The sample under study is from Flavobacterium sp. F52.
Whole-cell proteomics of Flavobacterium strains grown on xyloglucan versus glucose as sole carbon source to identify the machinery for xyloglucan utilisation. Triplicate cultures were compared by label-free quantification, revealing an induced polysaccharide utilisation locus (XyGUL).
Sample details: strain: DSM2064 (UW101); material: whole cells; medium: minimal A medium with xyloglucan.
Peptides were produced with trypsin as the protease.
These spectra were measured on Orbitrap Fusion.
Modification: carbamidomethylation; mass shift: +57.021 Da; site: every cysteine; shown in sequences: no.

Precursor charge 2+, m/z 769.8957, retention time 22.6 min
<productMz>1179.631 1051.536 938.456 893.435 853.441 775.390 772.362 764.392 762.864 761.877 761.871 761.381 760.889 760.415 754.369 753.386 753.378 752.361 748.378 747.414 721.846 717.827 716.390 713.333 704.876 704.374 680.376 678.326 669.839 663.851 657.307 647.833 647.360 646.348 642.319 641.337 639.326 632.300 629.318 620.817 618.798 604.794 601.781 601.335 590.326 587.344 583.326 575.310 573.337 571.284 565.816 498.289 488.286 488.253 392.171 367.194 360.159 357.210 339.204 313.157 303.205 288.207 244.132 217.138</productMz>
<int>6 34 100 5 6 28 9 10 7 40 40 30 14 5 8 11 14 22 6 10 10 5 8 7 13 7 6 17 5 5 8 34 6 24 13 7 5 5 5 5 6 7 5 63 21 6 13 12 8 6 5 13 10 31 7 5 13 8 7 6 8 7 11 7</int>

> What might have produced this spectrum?
MIDKLYEASNAGVK
Chance of being right: 99%

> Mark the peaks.
- y3, 303.21
- y5, 488.29
- y6, 575.31
- y7, 646.35
- y8, 775.39
- y9, 938.46
- y10, 1051.54
- y11, 1179.63
- y11²⁺, 590.33
- y12²⁺, 647.83
- y13²⁺, 704.37
- b3, 360.16
- b4, 488.25
- b5, 601.34
- b6, 764.39
- b7, 893.44
- b11²⁺, 618.80
- y4-NH3, 357.21
- y7-NH3, 629.32
- y12-NH3²⁺, 639.33
- b5-H2O, 583.33
- a2, 217.14
- a5, 573.34
- precursor-H2O²⁺, 760.89
- precursor-NH3²⁺, 761.38
- y13²⁺ iso1, 704.88
- precursor-NH3²⁺ iso1, 761.88

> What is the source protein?
Polyphosphate kinase (ppk, A0A444VX40, Flavobacterium anhuiense), residues 541 to 554.

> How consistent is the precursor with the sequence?
Expected m/z 769.8978; deviation -2.7 ppm.